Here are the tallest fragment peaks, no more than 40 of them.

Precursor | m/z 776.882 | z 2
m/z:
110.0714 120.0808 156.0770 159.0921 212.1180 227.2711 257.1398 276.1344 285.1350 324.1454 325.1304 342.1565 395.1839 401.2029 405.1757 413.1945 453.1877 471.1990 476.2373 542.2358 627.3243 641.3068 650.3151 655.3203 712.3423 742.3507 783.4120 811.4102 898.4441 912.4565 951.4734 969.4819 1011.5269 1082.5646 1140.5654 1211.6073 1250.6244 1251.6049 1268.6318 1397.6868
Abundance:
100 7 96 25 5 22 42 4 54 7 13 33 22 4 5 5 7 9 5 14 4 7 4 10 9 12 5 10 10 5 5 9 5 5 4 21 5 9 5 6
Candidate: HFQELGVTGLEWH, probability 99%
Share of listed intensity explained: 93%
Backbone bonds with an ion: 11 of 12
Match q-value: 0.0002
Precursor neutral mass: 1551.749 Da
Peptide ends: one end was not made by the enzyme
Order not shown by the fragments: H1-F2
Assignments:
mz,ion
156.0770,y1 +H
342.1565,y2 +W
471.1990,y3 +E
641.3068,y5 +GL
742.3507,y6 +T
898.4441,y8 +GV
1011.5269,y9 +L
1140.5654,y10 +E
1268.6318,y11 +Q
285.1350,b2 +HF
413.1945,b3 +Q
542.2358,b4 +E
655.3203,b5 +L
712.3423,b6 +G
811.4102,b7 +V
912.4565,b8 +T
969.4819,b9 +G
1082.5646,b10 +L
1211.6073,b11 +E
1397.6868,b12 +W
324.1454,y2-H2O
453.1877,y3-H2O
1250.6244,y11-H2O
1251.6049,y11-NH3
395.1839,b3-H2O
951.4734,b9-H2O
476.2373,b9-H2O++
257.1398,a2
627.3243,a5
783.4120,a7
276.1344,internal FQ
401.2029,internal TGLE
405.1757,internal FQE
110.0714,imm. H
120.0808,imm. F
159.0921,imm. W

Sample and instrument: Digested with trypsin. The spectra were recorded with HCD fragmentation.